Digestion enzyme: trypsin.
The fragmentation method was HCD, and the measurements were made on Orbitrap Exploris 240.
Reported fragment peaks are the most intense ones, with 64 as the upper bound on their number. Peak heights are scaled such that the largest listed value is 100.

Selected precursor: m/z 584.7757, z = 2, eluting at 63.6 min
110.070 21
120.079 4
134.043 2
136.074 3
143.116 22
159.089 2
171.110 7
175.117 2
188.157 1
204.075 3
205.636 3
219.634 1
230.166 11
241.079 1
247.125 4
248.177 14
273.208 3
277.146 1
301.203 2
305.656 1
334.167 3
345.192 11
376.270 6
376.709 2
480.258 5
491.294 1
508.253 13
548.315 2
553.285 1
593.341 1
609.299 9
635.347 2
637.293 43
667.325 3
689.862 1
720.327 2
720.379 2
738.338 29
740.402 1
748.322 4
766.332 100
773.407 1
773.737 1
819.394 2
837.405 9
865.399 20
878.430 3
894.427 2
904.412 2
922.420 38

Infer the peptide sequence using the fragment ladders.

The precursor, m/z 584.7757 with charge state 2+, has neutral mass 1167.537 Da.

The b series is read from the N-terminus and starts from a proton (1.007):
b1 345.192: +344.185 = D with the terminal +229.16
b2 508.253: +163.061 = Y
b3 637.293: +129.040 = E
b4 766.332: +129.039 = E
b5 865.399: +99.067 = V
b6 922.420: +57.021 = G
Spacing between the final b ion and MH+ minus water: 228.11 = a gap that fits D + L/I, or E + V (order open)

Putting the steps together: [TMT6plex]-DYEEVG[228.11 Da]. This is not a full sequence.

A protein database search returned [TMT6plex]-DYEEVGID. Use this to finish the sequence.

228.11: ID, 228.111 by calculation
Calculated mass 1167.550 Da; observed 1167.537 Da.

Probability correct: 99%
Peaks accounted for:
  134.04 y1
  136.07 Imm-Y
  143.12 int GI-CO
  171.11 int GI
  230.17 cleaved tag
  247.13 y2
  345.19 b1
  480.26 a2
  508.25 b2
  609.30 a3
  637.29 b3
  738.34 a4
  748.32 b4-H2O
  766.33 b4
  837.41 a5
  865.40 b5
  894.43 a6
  904.41 b6-H2O
  922.42 b6